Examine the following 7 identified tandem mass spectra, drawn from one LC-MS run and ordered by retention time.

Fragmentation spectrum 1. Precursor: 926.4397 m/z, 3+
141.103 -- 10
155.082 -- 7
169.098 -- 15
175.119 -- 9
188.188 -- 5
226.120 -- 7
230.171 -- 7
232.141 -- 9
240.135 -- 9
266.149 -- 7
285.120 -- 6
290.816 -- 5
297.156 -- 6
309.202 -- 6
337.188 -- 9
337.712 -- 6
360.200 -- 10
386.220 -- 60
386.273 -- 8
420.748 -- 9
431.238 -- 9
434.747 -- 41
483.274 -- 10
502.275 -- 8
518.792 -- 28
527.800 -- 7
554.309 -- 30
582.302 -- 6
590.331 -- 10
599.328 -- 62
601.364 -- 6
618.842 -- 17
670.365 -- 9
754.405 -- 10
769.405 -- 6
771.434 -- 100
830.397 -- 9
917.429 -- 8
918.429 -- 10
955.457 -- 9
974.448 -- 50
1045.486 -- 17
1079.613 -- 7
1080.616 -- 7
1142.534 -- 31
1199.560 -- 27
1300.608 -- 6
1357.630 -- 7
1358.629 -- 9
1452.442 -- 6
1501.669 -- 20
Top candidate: (+229.16)-RSTAGS(+79.97)PPAAAGSGTGPAGSC(+57.02)APAAGAGR 85%; alternatively (+229.16)-RS(+79.97)TAGSPPAAAGSGTGPAGSC(+57.02)APAAGAGR 5%; alternatively (+229.16)-RST(+79.97)AGSPPAAAGSGTGPAGSC(+57.02)APAAGAGR 5%
Peak assignments for the first candidate:
141.103 -- 10 [internal-PA-CO]
155.082 -- 7 [internal-GP]
169.098 -- 15 [internal-PA]
175.119 -- 9 [y1]
188.188 -- 5 [none]
226.120 -- 7 [internal-GPA]
230.171 -- 7 [tag ion]
232.141 -- 9 [y2]
240.135 -- 9 [internal-PAA]
266.149 -- 7 [internal-PPA]
285.120 -- 6 [none]
290.816 -- 5 [none]
297.156 -- 6 [internal-PAAG]
309.202 -- 6 [none]
337.188 -- 9 [internal-PPAA]
337.712 -- 6 [none]
360.200 -- 10 [y4]
386.220 -- 60 [b6-H3PO4 2+]
386.273 -- 8 [b1]
420.748 -- 9 [none]
431.238 -- 9 [y5]
434.747 -- 41 [b7-H3PO4 2+]
483.274 -- 10 [b8-H3PO4 2+]
502.275 -- 8 [y6]
518.792 -- 28 [b9-H3PO4 2+]
527.800 -- 7 [none]
554.309 -- 30 [b10-H3PO4 2+]
582.302 -- 6 [y7-NH3]
590.331 -- 10 [none]
599.328 -- 62 [y7]
601.364 -- 6 [none]
618.842 -- 17 [none]
670.365 -- 9 [y8]
754.405 -- 10 [none]
769.405 -- 6 [b16-H3PO4 2+]
771.434 -- 100 [b6-H3PO4]
830.397 -- 9 [y9]
917.429 -- 8 [y10]
918.429 -- 10 [none]
955.457 -- 9 [none]
974.448 -- 50 [y11]
1045.486 -- 17 [y12]
1079.613 -- 7 [none]
1080.616 -- 7 [none]
1142.534 -- 31 [y13]
1199.560 -- 27 [y14]
1300.608 -- 6 [y15]
1357.630 -- 7 [y16]
1358.629 -- 9 [y16 isotope]
1452.442 -- 6 [none]
1501.669 -- 20 [none]

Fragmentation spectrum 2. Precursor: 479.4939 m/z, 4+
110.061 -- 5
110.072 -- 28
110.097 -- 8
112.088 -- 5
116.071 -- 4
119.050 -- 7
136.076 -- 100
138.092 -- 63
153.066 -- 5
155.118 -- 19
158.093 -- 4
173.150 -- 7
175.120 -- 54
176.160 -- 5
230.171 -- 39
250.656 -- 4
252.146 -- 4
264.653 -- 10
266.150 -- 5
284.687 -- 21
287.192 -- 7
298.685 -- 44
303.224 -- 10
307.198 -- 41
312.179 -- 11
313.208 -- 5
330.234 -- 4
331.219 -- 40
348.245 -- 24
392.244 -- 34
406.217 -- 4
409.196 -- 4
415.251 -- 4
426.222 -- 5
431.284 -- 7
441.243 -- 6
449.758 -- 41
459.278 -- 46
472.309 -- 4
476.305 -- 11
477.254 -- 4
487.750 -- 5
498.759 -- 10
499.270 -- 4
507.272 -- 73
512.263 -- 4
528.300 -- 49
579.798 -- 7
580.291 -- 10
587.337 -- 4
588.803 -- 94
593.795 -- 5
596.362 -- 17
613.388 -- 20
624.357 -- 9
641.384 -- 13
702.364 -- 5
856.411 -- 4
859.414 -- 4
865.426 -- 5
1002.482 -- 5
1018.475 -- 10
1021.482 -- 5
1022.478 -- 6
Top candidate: (+229.16)-TQS(+79.97)IYDDK(+229.16)NHR 99%
Peak assignments:
110.061 -- 5 [none]
110.072 -- 28 [imm(H)]
110.097 -- 8 [none]
112.088 -- 5 [imm(R-NH3)]
116.071 -- 4 [none]
119.050 -- 7 [none]
136.076 -- 100 [imm(Y)]
138.092 -- 63 [none]
153.066 -- 5 [none]
155.118 -- 19 [none]
158.093 -- 4 [y1-NH3]
173.150 -- 7 [none]
175.120 -- 54 [y1]
176.160 -- 5 [none]
230.171 -- 39 [tag ion]
250.656 -- 4 [none]
252.146 -- 4 [none]
264.653 -- 10 [none]
266.150 -- 5 [none]
284.687 -- 21 [none]
287.192 -- 7 [none]
298.685 -- 44 [none]
303.224 -- 10 [a1]
307.198 -- 41 [none]
312.179 -- 11 [y2]
313.208 -- 5 [none]
330.234 -- 4 [none]
331.219 -- 40 [b1]
348.245 -- 24 [none]
392.244 -- 34 [y4 2+]
406.217 -- 4 [none]
409.196 -- 4 [y3-NH3]
415.251 -- 4 [none]
426.222 -- 5 [y3]
431.284 -- 7 [a2]
441.243 -- 6 [y5-NH3 2+]
449.758 -- 41 [y5 2+]
459.278 -- 46 [b2]
472.309 -- 4 [internal-K(+229.16)N]
476.305 -- 11 [none]
477.254 -- 4 [none]
487.750 -- 5 [none]
498.759 -- 10 [y6-NH3 2+]
499.270 -- 4 [none]
507.272 -- 73 [y6 2+]
512.263 -- 4 [none]
528.300 -- 49 [b3-H3PO4]
579.798 -- 7 [y7-H2O 2+]
580.291 -- 10 [y7-NH3 2+]
587.337 -- 4 [internal-DK(+229.16)N]
588.803 -- 94 [y7 2+]
593.795 -- 5 [none]
596.362 -- 17 [none]
613.388 -- 20 [none]
624.357 -- 9 [none]
641.384 -- 13 [b4-H3PO4]
702.364 -- 5 [internal-DDK(+229.16)N]
856.411 -- 4 [none]
859.414 -- 4 [none]
865.426 -- 5 [none]
1002.482 -- 5 [none]
1018.475 -- 10 [none]
1021.482 -- 5 [none]
1022.478 -- 6 [none]

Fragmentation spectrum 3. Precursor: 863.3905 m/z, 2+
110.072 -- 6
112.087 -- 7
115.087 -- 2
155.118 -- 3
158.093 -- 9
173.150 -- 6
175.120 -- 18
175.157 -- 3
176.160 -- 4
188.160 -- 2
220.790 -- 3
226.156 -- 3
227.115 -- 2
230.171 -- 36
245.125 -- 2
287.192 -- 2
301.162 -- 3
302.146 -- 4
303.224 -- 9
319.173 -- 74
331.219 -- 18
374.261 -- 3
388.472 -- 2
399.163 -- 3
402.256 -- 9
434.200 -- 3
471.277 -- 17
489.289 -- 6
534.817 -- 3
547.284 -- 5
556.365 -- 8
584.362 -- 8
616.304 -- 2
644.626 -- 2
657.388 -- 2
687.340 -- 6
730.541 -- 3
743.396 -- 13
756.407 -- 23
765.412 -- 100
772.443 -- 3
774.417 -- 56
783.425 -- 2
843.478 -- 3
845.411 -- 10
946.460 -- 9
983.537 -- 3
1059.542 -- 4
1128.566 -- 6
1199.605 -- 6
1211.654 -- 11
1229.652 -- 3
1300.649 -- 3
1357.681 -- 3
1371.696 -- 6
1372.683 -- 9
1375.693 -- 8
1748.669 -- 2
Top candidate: (+229.16)-TAS(+79.97)LTSAAS(+79.97)IDGSR 99%
Peak assignments:
110.072 -- 6 [none]
112.087 -- 7 [imm(R-NH3)]
115.087 -- 2 [none]
155.118 -- 3 [none]
158.093 -- 9 [y1-NH3]
173.150 -- 6 [none]
175.120 -- 18 [y1]
175.157 -- 3 [none]
176.160 -- 4 [none]
188.160 -- 2 [none]
220.790 -- 3 [none]
226.156 -- 3 [none]
227.115 -- 2 [none]
230.171 -- 36 [tag ion]
245.125 -- 2 [y2-NH3]
287.192 -- 2 [none]
301.162 -- 3 [y3-H2O]
302.146 -- 4 [y3-NH3]
303.224 -- 9 [a1]
319.173 -- 74 [y3]
331.219 -- 18 [b1]
374.261 -- 3 [a2]
388.472 -- 2 [none]
399.163 -- 3 [none]
402.256 -- 9 [b2]
434.200 -- 3 [y4]
471.277 -- 17 [b3-H3PO4]
489.289 -- 6 [none]
534.817 -- 3 [none]
547.284 -- 5 [y5]
556.365 -- 8 [none]
584.362 -- 8 [b4-H3PO4]
616.304 -- 2 [y6-H3PO4]
644.626 -- 2 [none]
657.388 -- 2 [none]
687.340 -- 6 [y7-H3PO4]
730.541 -- 3 [none]
743.396 -- 13 [none]
756.407 -- 23 [none]
765.412 -- 100 [none]
772.443 -- 3 [b6-H3PO4]
774.417 -- 56 [none]
783.425 -- 2 [none]
843.478 -- 3 [b7-H3PO4]
845.411 -- 10 [y9-H3PO4]
946.460 -- 9 [y10-H3PO4]
983.537 -- 3 [none]
1059.542 -- 4 [y11-H3PO4]
1128.566 -- 6 [none]
1199.605 -- 6 [none]
1211.654 -- 11 [none]
1229.652 -- 3 [none]
1300.649 -- 3 [none]
1357.681 -- 3 [none]
1371.696 -- 6 [none]
1372.683 -- 9 [none]
1375.693 -- 8 [none]
1748.669 -- 2 [none]

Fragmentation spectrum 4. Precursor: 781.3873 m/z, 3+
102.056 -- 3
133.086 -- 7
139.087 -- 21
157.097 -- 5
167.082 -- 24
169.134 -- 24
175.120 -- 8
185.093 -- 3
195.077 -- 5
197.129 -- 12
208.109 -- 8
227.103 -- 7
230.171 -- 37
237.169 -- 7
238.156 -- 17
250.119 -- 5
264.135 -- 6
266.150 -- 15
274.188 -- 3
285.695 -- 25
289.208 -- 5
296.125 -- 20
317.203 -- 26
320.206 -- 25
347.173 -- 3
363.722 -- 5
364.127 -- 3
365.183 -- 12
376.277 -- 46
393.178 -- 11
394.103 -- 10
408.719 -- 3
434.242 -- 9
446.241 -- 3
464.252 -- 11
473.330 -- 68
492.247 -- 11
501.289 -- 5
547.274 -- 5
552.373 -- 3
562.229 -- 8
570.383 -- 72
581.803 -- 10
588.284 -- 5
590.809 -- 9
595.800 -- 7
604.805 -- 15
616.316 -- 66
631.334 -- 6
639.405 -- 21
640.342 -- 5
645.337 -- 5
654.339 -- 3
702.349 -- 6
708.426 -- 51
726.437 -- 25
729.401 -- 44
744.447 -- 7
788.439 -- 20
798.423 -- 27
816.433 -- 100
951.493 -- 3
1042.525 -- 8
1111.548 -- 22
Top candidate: (+229.16)-SPSDLSPES(+79.97)PVLSS(+79.97)PPK(+229.16) 99%
Peak assignments:
102.056 -- 3 [imm(E)]
133.086 -- 7 [none]
139.087 -- 21 [none]
157.097 -- 5 [internal-PS-CO]
167.082 -- 24 [internal-PS-H2O]
169.134 -- 24 [internal-PV-CO]
175.120 -- 8 [none]
185.093 -- 3 [internal-PS]
195.077 -- 5 [none]
197.129 -- 12 [internal-PV]
208.109 -- 8 [none]
227.103 -- 7 [internal-PE]
230.171 -- 37 [tag ion]
237.169 -- 7 [y2 2+]
238.156 -- 17 [none]
250.119 -- 5 [none]
264.135 -- 6 [none]
266.150 -- 15 [none]
274.188 -- 3 [none]
285.695 -- 25 [y3 2+]
289.208 -- 5 [a1]
296.125 -- 20 [none]
317.203 -- 26 [b1]
320.206 -- 25 [y4-H3PO4 2+]
347.173 -- 3 [none]
363.722 -- 5 [y5-H3PO4 2+]
364.127 -- 3 [internal-S(+79.97)PV]
365.183 -- 12 [none]
376.277 -- 46 [y1]
393.178 -- 11 [none]
394.103 -- 10 [internal-PES(+79.97)]
408.719 -- 3 [none]
434.242 -- 9 [none]
446.241 -- 3 [none]
464.252 -- 11 [none]
473.330 -- 68 [y2]
492.247 -- 11 [none]
501.289 -- 5 [b3]
547.274 -- 5 [none]
552.373 -- 3 [y3-H2O]
562.229 -- 8 [none]
570.383 -- 72 [y3]
581.803 -- 10 [none]
588.284 -- 5 [none]
590.809 -- 9 [none]
595.800 -- 7 [none]
604.805 -- 15 [none]
616.316 -- 66 [b4]
631.334 -- 6 [none]
639.405 -- 21 [y4-H3PO4]
640.342 -- 5 [none]
645.337 -- 5 [none]
654.339 -- 3 [none]
702.349 -- 6 [none]
708.426 -- 51 [none]
726.437 -- 25 [y5-H3PO4]
729.401 -- 44 [b5]
744.447 -- 7 [none]
788.439 -- 20 [a6]
798.423 -- 27 [b6-H2O]
816.433 -- 100 [b6]
951.493 -- 3 [none]
1042.525 -- 8 [b8]
1111.548 -- 22 [b9-H3PO4]

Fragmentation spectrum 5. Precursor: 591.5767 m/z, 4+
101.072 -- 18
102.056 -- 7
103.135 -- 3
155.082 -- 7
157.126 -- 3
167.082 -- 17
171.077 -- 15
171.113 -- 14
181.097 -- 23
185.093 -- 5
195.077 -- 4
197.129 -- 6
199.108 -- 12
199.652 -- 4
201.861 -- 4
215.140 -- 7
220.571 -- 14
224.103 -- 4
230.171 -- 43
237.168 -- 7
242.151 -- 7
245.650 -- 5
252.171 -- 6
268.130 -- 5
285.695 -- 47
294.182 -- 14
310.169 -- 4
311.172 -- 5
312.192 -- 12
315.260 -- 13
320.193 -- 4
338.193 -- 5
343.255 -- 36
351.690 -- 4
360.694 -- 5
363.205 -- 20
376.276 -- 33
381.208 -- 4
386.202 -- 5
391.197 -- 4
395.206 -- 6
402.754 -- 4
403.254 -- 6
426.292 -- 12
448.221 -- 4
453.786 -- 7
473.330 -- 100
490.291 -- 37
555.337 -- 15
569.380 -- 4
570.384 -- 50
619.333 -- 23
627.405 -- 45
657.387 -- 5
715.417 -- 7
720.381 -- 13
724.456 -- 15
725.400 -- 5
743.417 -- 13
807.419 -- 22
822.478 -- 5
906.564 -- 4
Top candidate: (+229.16)-IM(+15.99)ETSPTLLQIS(+79.97)PGPPK(+229.16) 90%; alternatively (+229.16)-IM(+15.99)ETS(+79.97)PTLLQISPGPPK(+229.16) 5%
Peak assignments for the first candidate:
101.072 -- 18 [imm(Q)]
102.056 -- 7 [imm(E)]
103.135 -- 3 [none]
155.082 -- 7 [internal-PG]
157.126 -- 3 [none]
167.082 -- 17 [internal-SP-H2O]
171.077 -- 15 [none]
171.113 -- 14 [internal-PT-CO]
181.097 -- 23 [internal-PT-H2O]
185.093 -- 5 [internal-SP]
195.077 -- 4 [none]
197.129 -- 6 [internal-TL-H2O]
199.108 -- 12 [internal-PT]
199.652 -- 4 [none]
201.861 -- 4 [none]
215.140 -- 7 [internal-TL]
220.571 -- 14 [none]
224.103 -- 4 [none]
230.171 -- 43 [tag ion]
237.168 -- 7 [y2 2+]
242.151 -- 7 [internal-LQ]
245.650 -- 5 [none]
252.171 -- 6 [none]
268.130 -- 5 [none]
285.695 -- 47 [y3 2+]
294.182 -- 14 [internal-PTL-H2O]
310.169 -- 4 [none]
311.172 -- 5 [none]
312.192 -- 12 [internal-PTL]
315.260 -- 13 [a1]
320.193 -- 4 [none]
338.193 -- 5 [none]
343.255 -- 36 [b1]
351.690 -- 4 [none]
360.694 -- 5 [none]
363.205 -- 20 [none]
376.276 -- 33 [y1]
381.208 -- 4 [none]
386.202 -- 5 [none]
391.197 -- 4 [none]
395.206 -- 6 [none]
402.754 -- 4 [none]
403.254 -- 6 [none]
426.292 -- 12 [b2-CH4SO]
448.221 -- 4 [none]
453.786 -- 7 [y7-H3PO4 2+]
473.330 -- 100 [y2]
490.291 -- 37 [b2]
555.337 -- 15 [b3-CH4SO]
569.380 -- 4 [none]
570.384 -- 50 [y3]
619.333 -- 23 [b3]
627.405 -- 45 [y4]
657.387 -- 5 [none]
715.417 -- 7 [none]
720.381 -- 13 [b4]
724.456 -- 15 [y5]
725.400 -- 5 [none]
743.417 -- 13 [b5-CH4SO]
807.419 -- 22 [b5]
822.478 -- 5 [none]
906.564 -- 4 [y7-H3PO4]

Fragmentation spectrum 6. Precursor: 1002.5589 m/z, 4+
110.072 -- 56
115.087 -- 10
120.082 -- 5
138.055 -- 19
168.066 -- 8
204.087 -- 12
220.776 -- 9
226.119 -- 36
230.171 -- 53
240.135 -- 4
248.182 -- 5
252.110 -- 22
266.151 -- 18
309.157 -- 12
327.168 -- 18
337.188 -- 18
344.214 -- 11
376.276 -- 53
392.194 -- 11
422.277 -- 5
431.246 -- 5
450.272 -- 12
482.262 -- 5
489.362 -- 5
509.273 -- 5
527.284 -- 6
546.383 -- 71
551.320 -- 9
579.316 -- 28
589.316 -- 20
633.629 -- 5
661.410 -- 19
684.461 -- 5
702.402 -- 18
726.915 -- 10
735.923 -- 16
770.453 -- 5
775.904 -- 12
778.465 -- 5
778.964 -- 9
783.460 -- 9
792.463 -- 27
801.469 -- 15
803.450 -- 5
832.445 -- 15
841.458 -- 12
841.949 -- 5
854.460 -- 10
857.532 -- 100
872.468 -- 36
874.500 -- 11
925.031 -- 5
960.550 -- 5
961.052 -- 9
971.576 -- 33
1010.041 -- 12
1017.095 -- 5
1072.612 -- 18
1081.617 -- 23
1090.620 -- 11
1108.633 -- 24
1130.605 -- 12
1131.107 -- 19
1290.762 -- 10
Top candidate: (+229.16)-NSSAITS(+79.97)PK(+229.16)GSLPPAALEPQTTVIHNPVDGIK(+229.16) 90%; alternatively (+229.16)-NSSAITSPK(+229.16)GS(+79.97)LPPAALEPQTTVIHNPVDGIK(+229.16) 5%
Peak assignments for the first candidate:
110.072 -- 56 [imm(H)]
115.087 -- 10 [none]
120.082 -- 5 [none]
138.055 -- 19 [none]
168.066 -- 8 [none]
204.087 -- 12 [none]
220.776 -- 9 [none]
226.119 -- 36 [internal-PQ]
230.171 -- 53 [tag ion]
240.135 -- 4 [internal-PAA]
248.182 -- 5 [none]
252.110 -- 22 [internal-HN]
266.151 -- 18 [internal-PPA]
309.157 -- 12 [internal-PQT-H2O]
327.168 -- 18 [internal-PQT]
337.188 -- 18 [internal-PPAA]
344.214 -- 11 [b1]
376.276 -- 53 [y1]
392.194 -- 11 [none]
422.277 -- 5 [none]
431.246 -- 5 [b2]
450.272 -- 12 [internal-PPAAL]
482.262 -- 5 [internal-PAALE]
489.362 -- 5 [y2]
509.273 -- 5 [none]
527.284 -- 6 [internal-PQTTV]
546.383 -- 71 [y3]
551.320 -- 9 [none]
579.316 -- 28 [internal-PPAALE]
589.316 -- 20 [b4]
633.629 -- 5 [none]
661.410 -- 19 [y4]
684.461 -- 5 [none]
702.402 -- 18 [b5]
726.915 -- 10 [none]
735.923 -- 16 [b11-H3PO4 2+]
770.453 -- 5 [none]
775.904 -- 12 [b11-H2O 2+]
778.465 -- 5 [none]
778.964 -- 9 [none]
783.460 -- 9 [none]
792.463 -- 27 [b12-H3PO4 2+]
801.469 -- 15 [none]
803.450 -- 5 [b6]
832.445 -- 15 [b12-H2O 2+]
841.458 -- 12 [b12 2+]
841.949 -- 5 [none]
854.460 -- 10 [none]
857.532 -- 100 [y6]
872.468 -- 36 [b7-H3PO4]
874.500 -- 11 [y14 2+]
925.031 -- 5 [b15-H3PO4 2+]
960.550 -- 5 [b16-H3PO4 2+]
961.052 -- 9 [b16-H3PO4 2+ isotope]
971.576 -- 33 [y7]
1010.041 -- 12 [none]
1017.095 -- 5 [b17-H3PO4 2+]
1072.612 -- 18 [none]
1081.617 -- 23 [b18-H3PO4 2+]
1090.620 -- 11 [y8-H2O]
1108.633 -- 24 [y8]
1130.605 -- 12 [b18 2+]
1131.107 -- 19 [b18 2+ isotope]
1290.762 -- 10 [none]

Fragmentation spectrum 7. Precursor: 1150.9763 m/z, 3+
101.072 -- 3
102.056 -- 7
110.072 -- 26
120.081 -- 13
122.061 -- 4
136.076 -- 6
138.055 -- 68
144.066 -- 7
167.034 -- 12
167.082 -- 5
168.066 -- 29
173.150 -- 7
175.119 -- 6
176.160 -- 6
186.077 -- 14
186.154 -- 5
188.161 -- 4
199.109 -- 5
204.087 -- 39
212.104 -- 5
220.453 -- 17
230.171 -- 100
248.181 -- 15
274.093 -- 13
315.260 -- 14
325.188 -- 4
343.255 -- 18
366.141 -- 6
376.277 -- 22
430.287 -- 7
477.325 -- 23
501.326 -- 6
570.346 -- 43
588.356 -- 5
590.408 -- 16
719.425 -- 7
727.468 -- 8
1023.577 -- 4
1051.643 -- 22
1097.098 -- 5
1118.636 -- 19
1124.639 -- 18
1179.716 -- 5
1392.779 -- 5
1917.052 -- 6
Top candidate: (+229.16)-LSAS(+79.97)PQEVGK(+229.16)PYLESFQPNLHITK(+229.16) 90%
Peak assignments:
101.072 -- 3 [imm(Q)]
102.056 -- 7 [imm(E)]
110.072 -- 26 [imm(H)]
120.081 -- 13 [imm(F)]
122.061 -- 4 [none]
136.076 -- 6 [imm(Y)]
138.055 -- 68 [none]
144.066 -- 7 [none]
167.034 -- 12 [none]
167.082 -- 5 [none]
168.066 -- 29 [none]
173.150 -- 7 [none]
175.119 -- 6 [none]
176.160 -- 6 [none]
186.077 -- 14 [none]
186.154 -- 5 [none]
188.161 -- 4 [none]
199.109 -- 5 [none]
204.087 -- 39 [none]
212.104 -- 5 [none]
220.453 -- 17 [none]
230.171 -- 100 [tag ion]
248.181 -- 15 [none]
274.093 -- 13 [none]
315.260 -- 14 [a1]
325.188 -- 4 [internal-PNL]
343.255 -- 18 [b1]
366.141 -- 6 [none]
376.277 -- 22 [y1]
430.287 -- 7 [b2]
477.325 -- 23 [y2]
501.326 -- 6 [b3]
570.346 -- 43 [b4-H3PO4]
588.356 -- 5 [none]
590.408 -- 16 [y3]
719.425 -- 7 [b10-H3PO4 2+]
727.468 -- 8 [y4]
1023.577 -- 4 [b8-H3PO4]
1051.643 -- 22 [y7]
1097.098 -- 5 [none]
1118.636 -- 19 [none]
1124.639 -- 18 [none]
1179.716 -- 5 [y8]
1392.779 -- 5 [none]
1917.052 -- 6 [none]

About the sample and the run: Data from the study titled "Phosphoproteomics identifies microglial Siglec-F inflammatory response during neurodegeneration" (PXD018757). The sample was sourced from Mus musculus. The sample: method: TMT labelled, phosphopeptide enrichment, LC-MS/MS. The sample was digested using trypsin. Acquired with HCD fragmentation.